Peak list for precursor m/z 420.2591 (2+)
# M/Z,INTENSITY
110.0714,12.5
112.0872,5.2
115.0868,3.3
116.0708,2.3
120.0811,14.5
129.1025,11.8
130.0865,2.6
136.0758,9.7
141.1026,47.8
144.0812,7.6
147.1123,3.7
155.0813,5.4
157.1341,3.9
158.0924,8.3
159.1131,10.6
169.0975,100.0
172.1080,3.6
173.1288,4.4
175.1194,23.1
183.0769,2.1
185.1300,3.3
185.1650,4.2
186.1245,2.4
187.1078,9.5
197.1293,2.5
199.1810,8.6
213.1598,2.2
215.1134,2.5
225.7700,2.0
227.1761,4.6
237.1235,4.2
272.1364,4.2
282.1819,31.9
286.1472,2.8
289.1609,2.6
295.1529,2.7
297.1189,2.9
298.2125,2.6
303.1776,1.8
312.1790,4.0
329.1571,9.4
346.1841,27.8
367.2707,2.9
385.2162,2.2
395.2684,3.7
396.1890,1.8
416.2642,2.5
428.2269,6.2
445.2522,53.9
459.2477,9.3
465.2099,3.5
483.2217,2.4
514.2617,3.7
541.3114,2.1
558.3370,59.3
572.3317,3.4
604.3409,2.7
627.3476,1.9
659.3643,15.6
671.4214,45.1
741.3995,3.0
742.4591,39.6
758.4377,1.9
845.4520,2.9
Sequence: PAIIVGGGR
Confidence: 99%
Not ruled out: -
Modified residues: none
Molecular formula: C37H66N12O10
Error: +1.4 ppm
Intensity explained: 73%
Cleavage: one end was not made by the enzyme
Peaks accounted for:
ion	m/z
imm R-NH3	112.0872
a2	141.1026
internal AI-CO	157.1341
y1-NH3	158.0924
b2	169.0975
y1	175.1194
internal AI	185.1300
internal IV-CO	185.1650
internal II-CO	199.1810
internal IV	213.1598
y2-NH3	215.1134
internal II	227.1761
y3-NH3	272.1364
b3	282.1819
y3	289.1609
internal AII	298.2125
y4-NH3	329.1571
y4	346.1841
a4	367.2707
b4	395.2684
y5-NH3	428.2269
y5	445.2522
y6-NH3	541.3114
y6	558.3370
y7	671.4214
y8	742.4591

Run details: Digestion protease: trypsin. The peptide ions were fragmented by HCD.